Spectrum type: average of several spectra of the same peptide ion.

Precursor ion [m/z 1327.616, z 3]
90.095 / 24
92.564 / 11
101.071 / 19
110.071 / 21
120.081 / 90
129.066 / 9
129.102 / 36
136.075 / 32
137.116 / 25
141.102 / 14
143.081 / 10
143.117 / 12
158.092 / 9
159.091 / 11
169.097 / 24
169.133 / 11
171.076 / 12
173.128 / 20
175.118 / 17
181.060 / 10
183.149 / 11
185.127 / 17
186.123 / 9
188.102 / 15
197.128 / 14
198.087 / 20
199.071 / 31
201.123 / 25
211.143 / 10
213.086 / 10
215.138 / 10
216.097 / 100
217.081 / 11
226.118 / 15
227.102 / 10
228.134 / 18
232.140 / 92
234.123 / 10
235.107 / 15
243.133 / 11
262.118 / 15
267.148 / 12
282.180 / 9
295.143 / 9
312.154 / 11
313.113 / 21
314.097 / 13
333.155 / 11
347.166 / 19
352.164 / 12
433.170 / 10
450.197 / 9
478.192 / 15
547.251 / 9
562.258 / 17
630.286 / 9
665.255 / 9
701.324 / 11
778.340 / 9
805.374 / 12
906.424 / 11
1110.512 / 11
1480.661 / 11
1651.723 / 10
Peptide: NTDFFGLVDGLNFAVQYQGKN[Deamidated]GNPSGEGFTSGVTNN[Deamidated]GR
Est. probability: 70%
Other candidates: NTDFFGLVDGLN[Deamidated]FAVQYQGKNGNPSGEGFTSGVTNN[Deamidated]GR (prob. 15%)
Too few site-determining ions to place the modification firmly.
Protein: Outer membrane porin C (ompC, P06996) | Protein positions: 154-191 | Organism: Escherichia coli
Fragment matches for the leading candidate: 101.071 = imm. Q, 120.081 = imm. F, 136.075 = imm. Y, 158.092 = y1-NH3, 173.128 = int VT-CO, 175.118 = y1, 186.123 = int GK, 188.102 = a2, 198.087 = b2-H2O, 199.071 = b2-NH3, 201.123 = int VT, 216.097 = b2, 217.081 = int TD, 228.134 = int LN, 232.140 = y2, 234.123 = int NF-CO, 262.118 = int NF, 267.148 = int FF-CO, 295.143 = int FF, 313.113 = b3-H2O, 314.097 = b3-NH3, 333.155 = int NFA, 347.166 = y3, 352.164 = int FFG, 450.197 = a4, 478.192 = b4, 547.251 = y11-NH3 2+, 562.258 = y5, 665.255 = b6-NH3, 701.324 = y7-NH3, 778.340 = b7-NH3, 805.374 = y8, 906.424 = y9, 1110.512 = y11, 1480.661 = y15, 1651.723 = y17

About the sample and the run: The material is from Escherichia coli. Precursors were fragmented using HCD.